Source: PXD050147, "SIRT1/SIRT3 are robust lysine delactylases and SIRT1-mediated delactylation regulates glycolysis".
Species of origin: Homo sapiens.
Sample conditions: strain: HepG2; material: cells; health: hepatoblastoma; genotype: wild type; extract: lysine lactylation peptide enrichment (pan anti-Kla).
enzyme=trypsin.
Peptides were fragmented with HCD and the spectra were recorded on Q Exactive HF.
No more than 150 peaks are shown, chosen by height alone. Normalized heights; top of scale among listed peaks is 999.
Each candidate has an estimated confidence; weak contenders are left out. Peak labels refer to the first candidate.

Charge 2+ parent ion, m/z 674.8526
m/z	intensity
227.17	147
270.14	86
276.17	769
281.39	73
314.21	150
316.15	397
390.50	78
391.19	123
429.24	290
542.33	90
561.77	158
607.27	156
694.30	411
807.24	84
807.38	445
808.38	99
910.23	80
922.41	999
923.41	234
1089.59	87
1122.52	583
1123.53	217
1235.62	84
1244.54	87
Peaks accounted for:
276.17,y2+
391.19,y3+
607.27,y5+
694.30,y6+
807.38,y7+
922.41,y8+
1122.52,y9+
561.77,y9++
1235.62,y10+
227.17,b2+
542.33,b4+
314.21,int LK[+72.0211]
316.15,int K[+72.0211]D
429.24,int LK[+72.0211]D
808.38,y7+ iso1
923.41,y8+ iso1
1123.53,y9+ iso1
Candidate sequences:
1) ILK[+72.0211]DLSSEDTR | very likely
Formula: C56H97N15O23; Calculated monoisotopic mass: 1347.6882 Da; Share of listed intensity explained: 90%; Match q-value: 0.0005; Protein: Cyclic AMP-dependent transcription factor ATF-1 (ATF1, P18846); Protein positions: 67-77; Species: Homo sapiens; Measured neutral mass: 1347.691 Da